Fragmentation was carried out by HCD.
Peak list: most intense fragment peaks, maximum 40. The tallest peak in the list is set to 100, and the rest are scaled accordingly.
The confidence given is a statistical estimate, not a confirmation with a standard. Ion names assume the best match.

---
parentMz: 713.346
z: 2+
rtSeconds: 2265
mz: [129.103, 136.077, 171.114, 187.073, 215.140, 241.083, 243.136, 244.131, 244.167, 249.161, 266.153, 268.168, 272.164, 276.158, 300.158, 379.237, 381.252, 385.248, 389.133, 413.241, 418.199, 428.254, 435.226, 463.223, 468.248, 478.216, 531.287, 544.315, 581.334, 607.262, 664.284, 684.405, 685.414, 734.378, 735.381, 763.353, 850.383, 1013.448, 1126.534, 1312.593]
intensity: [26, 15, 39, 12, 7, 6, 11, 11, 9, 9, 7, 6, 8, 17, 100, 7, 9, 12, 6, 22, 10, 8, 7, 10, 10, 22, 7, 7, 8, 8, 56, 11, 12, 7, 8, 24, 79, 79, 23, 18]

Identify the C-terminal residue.
Glutamate [E].

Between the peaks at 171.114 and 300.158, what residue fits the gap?
The distance between the peaks is 129.044, which fits the residue mass of glutamate (E), 129.043.

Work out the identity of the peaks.
276.158 = y(2) | 478.216 = y(4) | 607.262 = y(5) | 664.284 = y(6) | 763.353 = y(7) | 850.383 = y(8) | 1013.448 = y(9) | 1126.534 = y(10) | 1312.593 = y(12) | 171.114 = b(2) | 300.158 = b(3) | 413.241 = b(4) | 272.164 = a(3) | 385.248 = a(4) | 187.073 = int(GE) | 215.140 = int(EL-28) | 243.136 = int(EL) | 244.131 = int(DK) | 389.133 = int(GESD) | 463.223 = int(GELY) | 136.077 = immonium Y

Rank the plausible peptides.
1. LGELYSVGESDKE (0.99)

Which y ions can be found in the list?
y2, y4, y5, y6, y7, y8, y9, y10 and y12.

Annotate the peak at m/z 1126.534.
The ion observed at m/z 1126.534 is y(10). It represents the last 10 residues (LYSVGESDKE), charge 1+.

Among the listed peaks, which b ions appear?
b2, b3 and b4.

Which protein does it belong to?
Cadherin-8 (CDH8, P55286), residues 786 to 798.